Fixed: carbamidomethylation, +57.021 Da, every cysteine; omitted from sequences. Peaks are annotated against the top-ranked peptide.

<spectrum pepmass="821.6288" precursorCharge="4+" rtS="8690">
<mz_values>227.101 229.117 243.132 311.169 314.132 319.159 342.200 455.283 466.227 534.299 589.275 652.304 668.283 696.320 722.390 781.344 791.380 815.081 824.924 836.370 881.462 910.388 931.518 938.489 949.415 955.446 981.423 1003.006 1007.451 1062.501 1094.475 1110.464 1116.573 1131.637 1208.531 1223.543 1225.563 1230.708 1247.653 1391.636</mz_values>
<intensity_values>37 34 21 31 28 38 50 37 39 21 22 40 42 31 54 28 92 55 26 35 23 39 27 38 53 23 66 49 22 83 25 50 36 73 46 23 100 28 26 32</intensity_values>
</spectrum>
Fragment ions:
ion	m/z
y(3) +DGK	319.159
y(4) +F	466.227
y(5) +W	652.304
y(6) +E	781.344
y(7) +E	910.388
y(8) +A	981.423
y(9) +E	1110.464
y(10) +L	1223.543
y(12) +PA	1391.636
y(12)++	696.320
b(8)	949.415
b(9) +L	1062.501
b(10) +Y	1225.563
b(3)-NH3	314.132
b(10)-NH3	1208.531
internal-PE	227.101
internal-DL	229.117
internal-LE	243.132
Candidates: {"KSDLFQDDLYPDTAGPEPALEAEEWFDGK": "90%"}
Modifications: none; Formula: C148H211N33O52; Protein's organism: Sparus aurata; Precursor neutral mass: 3282.486 Da

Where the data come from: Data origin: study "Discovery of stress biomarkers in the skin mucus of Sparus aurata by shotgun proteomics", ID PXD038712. Material from Sparus aurata was analysed. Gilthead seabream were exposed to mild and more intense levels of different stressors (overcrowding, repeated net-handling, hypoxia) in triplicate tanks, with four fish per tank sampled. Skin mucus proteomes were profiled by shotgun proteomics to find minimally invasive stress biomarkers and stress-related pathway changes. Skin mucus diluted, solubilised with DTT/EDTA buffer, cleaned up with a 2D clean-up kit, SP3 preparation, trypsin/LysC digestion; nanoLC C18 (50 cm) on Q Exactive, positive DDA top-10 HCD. Sample conditions: material: skin mucus; treatment: hypoxia. Proteolysis was carried out with trypsin. The measurements were made on Q Exactive.